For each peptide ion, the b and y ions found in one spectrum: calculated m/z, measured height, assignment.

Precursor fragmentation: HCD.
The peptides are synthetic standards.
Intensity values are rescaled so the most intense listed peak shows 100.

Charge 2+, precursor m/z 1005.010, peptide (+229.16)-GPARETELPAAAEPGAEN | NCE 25
262.103=2 = y2;287.192=2 = b1
487.215=100 = y5;616.257=8 = y6
626.348=2 = b10^2+;661.867=5 = b11^2+
687.294=2 = y7;697.385=7 = b12^2+
740.425=2 = b5;758.332=2 = y8
761.907=49 = b13^2+;810.433=4 = b14^2+
838.944=7 = b15^2+;874.462=16 = b16^2+
926.421=11 = y10;938.984=30 = b17^2+
970.516=6 = b7;1039.505=2 = y11
1083.600=14 = b8;1251.689=2 = b10
1322.727=3 = b11;1393.764=4 = b12
1522.806=13 = b13

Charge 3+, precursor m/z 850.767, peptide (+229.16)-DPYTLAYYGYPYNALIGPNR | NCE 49
175.119=17 = y1;289.162=7 = y2
345.197=100 = b1;386.215=5 = y3
442.250=19 = b2;443.236=26 = y4
556.320=11 = y5;605.313=32 = b3
669.404=6 = y6;706.361=58 = b4
740.441=6 = y7;819.445=36 = b5
854.484=7 = y8;890.482=31 = b6
1017.548=4 = y9;1053.545=5 = b7
1114.600=11 = y10;1334.685=2 = y12

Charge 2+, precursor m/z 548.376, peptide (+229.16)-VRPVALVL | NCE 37
132.102=9 = y1;231.170=19 = y2
329.239=3 = b1;341.234=6 = b4^2+
344.254=1 = y3;376.753=33 = b5^2+
433.295=100 = b6^2+;482.829=65 = b7^2+
485.340=5 = b2;681.461=2 = b4
752.498=19 = b5;767.514=2 = y7
865.582=34 = b6;964.651=6 = b7

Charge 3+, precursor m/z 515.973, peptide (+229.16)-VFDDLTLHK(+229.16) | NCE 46
257.171=33 = y2^2+;313.713=1 = y3^2+
329.239=25 = b1;376.276=69 = y1
476.307=12 = b2;513.335=36 = y2
591.334=32 = b3;626.419=7 = y3
706.361=100 = b4;727.466=3 = y4
819.445=11 = b5;920.493=3 = b6